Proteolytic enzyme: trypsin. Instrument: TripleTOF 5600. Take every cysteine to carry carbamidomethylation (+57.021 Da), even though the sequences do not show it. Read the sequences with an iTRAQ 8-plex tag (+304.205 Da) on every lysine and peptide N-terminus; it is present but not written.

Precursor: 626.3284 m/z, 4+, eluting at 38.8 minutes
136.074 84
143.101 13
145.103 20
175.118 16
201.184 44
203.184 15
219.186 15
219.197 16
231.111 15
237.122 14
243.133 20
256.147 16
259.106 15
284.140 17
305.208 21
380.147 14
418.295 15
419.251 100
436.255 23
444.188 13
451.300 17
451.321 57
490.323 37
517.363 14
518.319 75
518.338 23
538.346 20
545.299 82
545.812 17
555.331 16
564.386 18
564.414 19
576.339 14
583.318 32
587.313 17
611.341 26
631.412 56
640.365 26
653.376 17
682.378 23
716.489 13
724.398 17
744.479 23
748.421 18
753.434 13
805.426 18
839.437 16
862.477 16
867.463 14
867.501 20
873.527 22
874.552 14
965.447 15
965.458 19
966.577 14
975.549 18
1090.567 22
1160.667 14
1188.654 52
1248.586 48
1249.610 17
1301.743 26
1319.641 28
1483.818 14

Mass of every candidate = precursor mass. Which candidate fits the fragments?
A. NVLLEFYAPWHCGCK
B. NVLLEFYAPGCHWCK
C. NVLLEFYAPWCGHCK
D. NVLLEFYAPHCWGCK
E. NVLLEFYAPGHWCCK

C
Count the b and y ions that match: 10 for A, 9 for B, 12 for C, 9 for D and 9 for E.

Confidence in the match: 99%
Fragment annotation: 451.32 -> y1 +K; 611.34 -> y2 +C; 748.42 -> y3 +H; 805.43 -> y4 +G; 965.46 -> y5 +C; 1248.59 -> y7 +PW; 1319.64 -> y8 +A; 419.25 -> b1 +N; 518.32 -> b2 +V; 631.41 -> b3 +L; 744.48 -> b4 +L; 873.53 -> b5 +E; 490.32 -> a2; 716.49 -> a4; 136.07 -> imm Y; 305.21 -> cleaved tag